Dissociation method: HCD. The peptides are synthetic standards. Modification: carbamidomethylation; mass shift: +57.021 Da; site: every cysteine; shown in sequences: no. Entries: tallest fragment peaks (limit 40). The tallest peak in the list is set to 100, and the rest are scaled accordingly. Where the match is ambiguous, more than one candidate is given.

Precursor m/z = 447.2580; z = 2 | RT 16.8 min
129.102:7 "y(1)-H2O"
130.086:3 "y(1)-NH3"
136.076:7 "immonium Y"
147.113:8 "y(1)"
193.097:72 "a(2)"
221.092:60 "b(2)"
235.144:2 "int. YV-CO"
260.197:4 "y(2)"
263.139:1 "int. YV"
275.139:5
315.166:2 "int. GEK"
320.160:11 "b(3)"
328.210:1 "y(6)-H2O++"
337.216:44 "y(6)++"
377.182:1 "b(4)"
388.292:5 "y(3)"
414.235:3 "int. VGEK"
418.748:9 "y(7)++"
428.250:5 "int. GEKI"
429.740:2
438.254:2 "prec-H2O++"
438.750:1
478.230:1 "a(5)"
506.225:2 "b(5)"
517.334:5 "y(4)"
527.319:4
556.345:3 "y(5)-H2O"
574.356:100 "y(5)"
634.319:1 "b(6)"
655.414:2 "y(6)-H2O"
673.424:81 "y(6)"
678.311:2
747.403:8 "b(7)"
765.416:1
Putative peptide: GYVGEKIK
Probability correct: 99%
Mods: none
Molecular formula: C41H68N10O12
Theoretical neutral mass: 892.5018 Da
Intensity explained: 97%
Bond coverage: 7 of 7
Measured neutral mass: 892.501 Da
Stretches of unproven order: none